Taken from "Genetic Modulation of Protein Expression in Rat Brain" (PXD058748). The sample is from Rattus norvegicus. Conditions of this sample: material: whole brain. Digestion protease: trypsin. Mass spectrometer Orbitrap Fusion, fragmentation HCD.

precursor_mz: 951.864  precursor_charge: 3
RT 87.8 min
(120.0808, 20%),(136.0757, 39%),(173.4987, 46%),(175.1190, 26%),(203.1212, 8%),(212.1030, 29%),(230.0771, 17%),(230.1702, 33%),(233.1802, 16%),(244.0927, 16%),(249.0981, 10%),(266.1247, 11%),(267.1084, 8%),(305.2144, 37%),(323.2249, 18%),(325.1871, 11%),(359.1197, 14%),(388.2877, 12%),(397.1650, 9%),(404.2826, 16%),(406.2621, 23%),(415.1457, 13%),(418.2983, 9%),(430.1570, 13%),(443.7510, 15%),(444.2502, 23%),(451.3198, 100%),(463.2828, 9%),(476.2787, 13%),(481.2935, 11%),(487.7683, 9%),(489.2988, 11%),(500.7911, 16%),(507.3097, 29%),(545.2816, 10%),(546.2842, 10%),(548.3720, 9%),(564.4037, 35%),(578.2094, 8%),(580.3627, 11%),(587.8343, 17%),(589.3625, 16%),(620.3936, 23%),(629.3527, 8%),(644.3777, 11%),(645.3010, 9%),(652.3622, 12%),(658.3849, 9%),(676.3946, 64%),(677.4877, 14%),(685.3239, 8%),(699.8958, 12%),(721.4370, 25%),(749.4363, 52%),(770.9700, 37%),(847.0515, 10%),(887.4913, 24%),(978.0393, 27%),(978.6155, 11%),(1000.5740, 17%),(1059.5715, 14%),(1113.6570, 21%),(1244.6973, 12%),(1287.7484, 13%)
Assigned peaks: 451.3198 [y1 +K(tmtpro)], 564.4037 [y2 +I], 677.4877 [y3 +L], 978.6155 [y6 +TAE], 1287.7484 [y9 +PPD], 644.3777 [y9²⁺], 476.2787 [b2 +(tmtpro)-GN], 589.3625 [b3 +L], 676.3946 [b4 +S], 887.4913 [b6 +PN], 1000.5740 [b7 +L], 1113.6570 [b8 +L], 1244.6973 [b9 +M], 481.2935 [y6-NH3²⁺], 658.3849 [b4-H2O], 325.1871 [int PNL], 397.1650 [int MHQ], 305.2144 [cleaved tag]
Assignment: (tmtpro)-GNLSPNLLMHQGPPDTAELIK(tmtpro) (confidence 0.99)
Elemental formula: C114[13C]14H211N29[15N]4O37S
Explained intensity: 35%
Protein match: Alpha-ketoglutarate dehydrogenase subunit 4 (Kgd4, A0A8I6GIV1)
Residues: 125-145
Residues the ladder does not order: G1-N2, P5-N6, H10-G12, P13-D15, T16-E18